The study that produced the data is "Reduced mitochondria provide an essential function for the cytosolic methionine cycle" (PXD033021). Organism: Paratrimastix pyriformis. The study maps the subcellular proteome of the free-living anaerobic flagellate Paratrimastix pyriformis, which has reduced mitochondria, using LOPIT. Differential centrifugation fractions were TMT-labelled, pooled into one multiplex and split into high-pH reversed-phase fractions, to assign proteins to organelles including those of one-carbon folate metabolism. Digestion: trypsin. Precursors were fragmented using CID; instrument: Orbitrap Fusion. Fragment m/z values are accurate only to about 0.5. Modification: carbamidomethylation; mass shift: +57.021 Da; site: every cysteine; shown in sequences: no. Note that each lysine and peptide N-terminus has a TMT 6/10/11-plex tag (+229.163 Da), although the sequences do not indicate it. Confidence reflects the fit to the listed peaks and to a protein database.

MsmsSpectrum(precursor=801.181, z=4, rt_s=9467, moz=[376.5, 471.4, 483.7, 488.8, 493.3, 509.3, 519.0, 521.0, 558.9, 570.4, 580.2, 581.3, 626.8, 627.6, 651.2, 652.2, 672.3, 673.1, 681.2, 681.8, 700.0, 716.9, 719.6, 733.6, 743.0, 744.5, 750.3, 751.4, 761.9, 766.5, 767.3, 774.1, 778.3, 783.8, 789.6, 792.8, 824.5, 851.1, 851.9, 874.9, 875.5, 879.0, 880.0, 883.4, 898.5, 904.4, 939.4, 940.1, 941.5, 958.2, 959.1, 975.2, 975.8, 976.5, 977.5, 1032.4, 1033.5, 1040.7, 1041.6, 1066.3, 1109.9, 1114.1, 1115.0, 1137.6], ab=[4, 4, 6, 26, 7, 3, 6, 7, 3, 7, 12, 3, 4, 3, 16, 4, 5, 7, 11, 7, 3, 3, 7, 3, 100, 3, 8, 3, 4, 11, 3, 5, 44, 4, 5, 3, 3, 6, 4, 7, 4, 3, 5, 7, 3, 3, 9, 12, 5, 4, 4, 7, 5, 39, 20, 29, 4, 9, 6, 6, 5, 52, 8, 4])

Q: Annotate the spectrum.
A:
y9++	488.8
y4+	493.3
y5+	580.2
y5+ M+1	581.3
y6+	651.2
y6+ M+1	652.2
y7+	750.3
y7+ M+1	751.4
y15++	824.5
b15++	939.4
b16++	975.2
y9+	976.5
y9+ M+1	977.5
b17++	1032.4
b18++	1114.1

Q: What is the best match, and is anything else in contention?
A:
1. VPVNMTLSDVLRPLIANYPEVASCSAR 0.99

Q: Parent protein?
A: U-box domain-containing protein (PAPYR_4097, A0ABQ8UQ88), residues 460 to 486.

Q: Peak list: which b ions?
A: b15, b16, b17 and b18.

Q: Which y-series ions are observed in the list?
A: y4, y5, y6, y7, y9 and y15.